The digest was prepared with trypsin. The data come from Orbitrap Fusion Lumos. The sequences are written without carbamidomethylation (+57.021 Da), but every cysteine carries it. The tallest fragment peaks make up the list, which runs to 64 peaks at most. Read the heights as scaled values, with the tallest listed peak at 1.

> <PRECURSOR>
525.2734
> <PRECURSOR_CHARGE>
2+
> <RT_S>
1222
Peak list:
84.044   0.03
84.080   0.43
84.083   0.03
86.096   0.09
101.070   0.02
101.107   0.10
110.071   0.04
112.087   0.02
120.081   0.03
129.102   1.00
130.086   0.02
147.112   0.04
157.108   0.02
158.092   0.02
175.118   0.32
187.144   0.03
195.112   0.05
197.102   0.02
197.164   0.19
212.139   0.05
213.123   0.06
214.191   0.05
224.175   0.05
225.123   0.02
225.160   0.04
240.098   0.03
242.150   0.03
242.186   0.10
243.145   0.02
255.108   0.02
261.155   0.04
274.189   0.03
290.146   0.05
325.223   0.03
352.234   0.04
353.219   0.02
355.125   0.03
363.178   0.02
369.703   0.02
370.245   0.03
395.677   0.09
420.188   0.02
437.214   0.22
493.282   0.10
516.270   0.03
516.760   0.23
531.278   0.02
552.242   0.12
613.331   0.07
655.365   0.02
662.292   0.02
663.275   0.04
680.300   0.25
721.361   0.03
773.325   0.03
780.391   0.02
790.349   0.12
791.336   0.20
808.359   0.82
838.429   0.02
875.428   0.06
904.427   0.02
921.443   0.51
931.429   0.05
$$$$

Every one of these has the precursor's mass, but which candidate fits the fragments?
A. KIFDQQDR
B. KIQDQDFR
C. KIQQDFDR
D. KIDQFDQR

The answer is KIQQDFDR, option C.

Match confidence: 99%
Fragment assignments: 808.359: y6, 921.443: y7, 84.080: imm(K-17), 175.118: y1, 680.300: y5, 516.760: prec-17^2, 437.214: y3, 791.336: y6-17, 552.242: y4, 790.349: y6-18, 101.107: a1, 242.186: b2, 86.096: imm(L/I), 395.677: y6-18^2, 613.331: b5, 875.428: b7, 214.191: a2, 290.146: y2, 224.175: b2-18, 663.275: y5-17, 352.234: b3-18, 225.160: b2-17, 242.150: IQ internal, 370.245: b3, 120.081: imm(F), 84.044: imm(Q-17), 516.270: prec-18^2, 662.292: y5-18, 353.219: b3-17, 101.070: imm(Q), 112.087: imm(R-17), 158.092: y1-17, 157.108: y1-18, 420.188: y3-17